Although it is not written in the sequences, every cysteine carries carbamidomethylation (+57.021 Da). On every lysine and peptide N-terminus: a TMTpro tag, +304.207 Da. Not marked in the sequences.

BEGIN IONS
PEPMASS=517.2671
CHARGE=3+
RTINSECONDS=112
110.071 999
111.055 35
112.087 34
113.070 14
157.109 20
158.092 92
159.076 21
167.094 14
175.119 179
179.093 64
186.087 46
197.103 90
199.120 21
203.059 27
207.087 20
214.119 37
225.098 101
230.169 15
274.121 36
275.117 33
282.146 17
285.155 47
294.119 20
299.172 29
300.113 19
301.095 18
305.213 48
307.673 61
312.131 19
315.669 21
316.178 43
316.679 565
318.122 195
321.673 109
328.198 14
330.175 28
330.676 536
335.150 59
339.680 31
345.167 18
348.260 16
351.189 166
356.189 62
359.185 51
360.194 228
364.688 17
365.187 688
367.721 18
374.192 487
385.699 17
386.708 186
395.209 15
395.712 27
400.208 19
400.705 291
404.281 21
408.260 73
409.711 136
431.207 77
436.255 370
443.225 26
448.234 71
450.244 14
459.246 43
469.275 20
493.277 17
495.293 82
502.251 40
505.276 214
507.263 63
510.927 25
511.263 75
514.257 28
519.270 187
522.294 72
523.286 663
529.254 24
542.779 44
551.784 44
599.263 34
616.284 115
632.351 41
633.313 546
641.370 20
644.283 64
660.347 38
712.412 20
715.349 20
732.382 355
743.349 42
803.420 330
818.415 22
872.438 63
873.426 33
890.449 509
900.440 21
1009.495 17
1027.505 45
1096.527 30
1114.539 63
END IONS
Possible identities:
1. MSHSAVNALCR (prob. 99%)
Formula: C57[13C]7H109N19[15N]2O19S2
Calculated monoisotopic mass: 1548.7826 Da
Matched intensity: 79%
Cleavages seen: 10 of 10
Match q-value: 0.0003
Taxon: Homo sapiens
Neutral mass: 1548.779 Da
Residues whose order the peaks leave open: none
Ion assignments: 110.071: imm H, 112.087: imm R-NH3, 157.109: y1-H2O, 158.092: y1-NH3, 159.076: SA internal, 175.119: y1, 186.087: NA internal, 197.103: SH-CO internal, 207.087: SH-H2O internal, 214.119: VN internal, 225.098: SH internal, 274.121: LC internal, 285.155: AVN internal, 294.119: SHS-H2O internal, 299.172: NAL internal, 305.213: intact tag, 312.131: SHS internal, 318.122: y2-NH3, 321.673: b3-H2O++, 330.676: b3++, 335.150: y2, 365.187: b4-H2O++, 374.192: b4++, 400.705: b5-H2O++, 408.260: a1, 409.711: b5++, 431.207: y3-NH3, 436.255: b1, 448.234: y3, 450.244: b6-H2O++, 459.246: b6++, 495.293: a2, 505.276: b2-H2O, 507.263: b7-H2O++, 511.263: parent-H2O+++, 514.257: y9++, 519.270: y4, 523.286: b2, 542.779: b8-H2O++, 551.784: b8++, 616.284: y5-NH3, 632.351: a3, 633.313: y5, 660.347: b3, 715.349: y6-NH3, 732.382: y6, 803.420: y7, 818.415: b5, 872.438: y8-H2O, 873.426: y8-NH3, 890.449: y8, 1009.495: y9-H2O, 1027.505: y9, 1096.527: y10-H2O, 1114.539: y10

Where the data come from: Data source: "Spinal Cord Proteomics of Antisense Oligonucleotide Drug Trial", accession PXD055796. Sample organism: Homo sapiens. Conditions of this sample: run type: fraction series; material: spinal cord tissue; extract: high-pH reversed-phase peptide fraction; fraction: 87. Digestion protease: trypsin. MS/MS on Orbitrap Astral, fragmentation by HCD.